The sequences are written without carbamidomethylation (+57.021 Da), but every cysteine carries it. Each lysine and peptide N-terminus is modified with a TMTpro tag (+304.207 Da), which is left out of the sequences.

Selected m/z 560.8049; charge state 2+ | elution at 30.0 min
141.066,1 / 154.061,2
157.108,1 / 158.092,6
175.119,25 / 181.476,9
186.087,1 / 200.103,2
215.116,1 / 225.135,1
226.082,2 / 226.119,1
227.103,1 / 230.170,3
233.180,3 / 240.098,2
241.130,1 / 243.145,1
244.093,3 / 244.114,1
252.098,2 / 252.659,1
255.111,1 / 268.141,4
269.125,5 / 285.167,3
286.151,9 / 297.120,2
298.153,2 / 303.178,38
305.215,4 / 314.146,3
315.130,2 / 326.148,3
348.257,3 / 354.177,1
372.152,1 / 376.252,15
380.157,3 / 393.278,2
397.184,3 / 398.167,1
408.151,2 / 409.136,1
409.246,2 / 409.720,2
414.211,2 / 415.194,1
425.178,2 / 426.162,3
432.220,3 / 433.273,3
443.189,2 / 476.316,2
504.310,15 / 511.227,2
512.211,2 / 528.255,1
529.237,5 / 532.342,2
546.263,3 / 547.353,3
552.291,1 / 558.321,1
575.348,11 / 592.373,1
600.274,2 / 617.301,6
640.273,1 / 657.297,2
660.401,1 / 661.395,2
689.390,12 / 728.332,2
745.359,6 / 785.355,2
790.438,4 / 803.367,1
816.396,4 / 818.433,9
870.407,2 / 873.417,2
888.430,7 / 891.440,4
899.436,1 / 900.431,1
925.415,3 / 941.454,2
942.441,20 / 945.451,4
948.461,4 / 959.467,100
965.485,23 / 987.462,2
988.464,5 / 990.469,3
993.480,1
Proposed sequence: AQANEQR
Chance of being right: 99%
Mods: only the fixed ones | Monoisotopic mass: 1119.5957 Da | Matched intensity: 42% | Backbone bonds with an ion: 6 of 6 | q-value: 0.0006 | Observed mass: 1119.595 Da
Peak labels: 157.108 y1-H2O | 158.092 y1-NH3 | 175.119 y1 | 285.167 y2-H2O | 286.151 y2-NH3 | 297.120 int(ANE-H2O) | 303.178 y2 | 305.215 cleaved tag | 314.146 int(QAN) | 315.130 int(ANE) | 348.257 a1 | 372.152 int(NEQ) | 376.252 b1 | 414.211 y3-H2O | 415.194 y3-NH3 | 432.220 y3 | 443.189 int(QANE) | 476.316 a2 | 504.310 b2 | 528.255 y4-H2O | 529.237 y4-NH3 | 546.263 y4 | 547.353 a3 | 552.291 parent-NH3 2+ | 558.321 b3-NH3 | 575.348 b3 | 600.274 y5-NH3 | 617.301 y5 | 661.395 a4 | 689.390 b4 | 728.332 y6-NH3 | 745.359 y6 | 790.438 a5 | 818.433 b5

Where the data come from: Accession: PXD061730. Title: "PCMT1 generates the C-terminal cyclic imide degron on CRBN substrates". The study's record names Homo sapiens and Mus musculus. Conditions of this sample: run type: fraction series; material: hippocampus; tmt channels: wild type and Crbn knockout mice (4 each); fraction: 4. The peptides come from proteins digested with trypsin. Which instrument and fragmentation? Orbitrap Eclipse and HCD.